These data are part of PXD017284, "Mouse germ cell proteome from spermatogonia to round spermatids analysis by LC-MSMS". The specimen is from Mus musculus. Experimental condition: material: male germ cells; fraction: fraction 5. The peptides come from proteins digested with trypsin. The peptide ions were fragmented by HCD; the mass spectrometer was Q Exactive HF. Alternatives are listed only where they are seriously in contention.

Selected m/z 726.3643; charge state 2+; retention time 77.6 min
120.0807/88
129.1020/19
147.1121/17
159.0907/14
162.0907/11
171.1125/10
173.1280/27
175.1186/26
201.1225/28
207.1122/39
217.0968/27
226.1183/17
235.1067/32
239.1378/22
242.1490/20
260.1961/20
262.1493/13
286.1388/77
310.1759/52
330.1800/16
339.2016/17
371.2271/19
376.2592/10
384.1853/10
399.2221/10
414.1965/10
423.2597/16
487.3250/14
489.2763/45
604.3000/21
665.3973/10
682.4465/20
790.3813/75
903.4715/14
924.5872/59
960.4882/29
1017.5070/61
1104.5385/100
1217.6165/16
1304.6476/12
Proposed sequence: FSLSGGIWDNISR - firm
Precursor error: -4.4 ppm
Organism: Mus musculus
Precursor neutral mass: 1450.714 Da
Annotation:
120.0807/88 (imm(F))
129.1020/19 (?)
147.1121/17 (?)
159.0907/14 (imm(W))
162.0907/11 (?)
171.1125/10 (GI internal)
173.1280/27 (SL-CO internal)
175.1186/26 (y1)
201.1225/28 (SL internal)
207.1122/39 (a2)
217.0968/27 (b2-H2O)
226.1183/17 (?)
235.1067/32 (b2)
239.1378/22 (?)
242.1490/20 (?)
260.1961/20 (?)
262.1493/13 (y2)
286.1388/77 (?)
310.1759/52 (?)
330.1800/16 (b3-H2O)
339.2016/17 (?)
371.2271/19 (?)
376.2592/10 (?)
384.1853/10 (?)
399.2221/10 (?)
414.1965/10 (?)
423.2597/16 (?)
487.3250/14 (?)
489.2763/45 (y4)
604.3000/21 (y5)
665.3973/10 (?)
682.4465/20 (?)
790.3813/75 (y6)
903.4715/14 (y7)
924.5872/59 (?)
960.4882/29 (y8)
1017.5070/61 (y9)
1104.5385/100 (y10)
1217.6165/16 (y11)
1304.6476/12 (y12)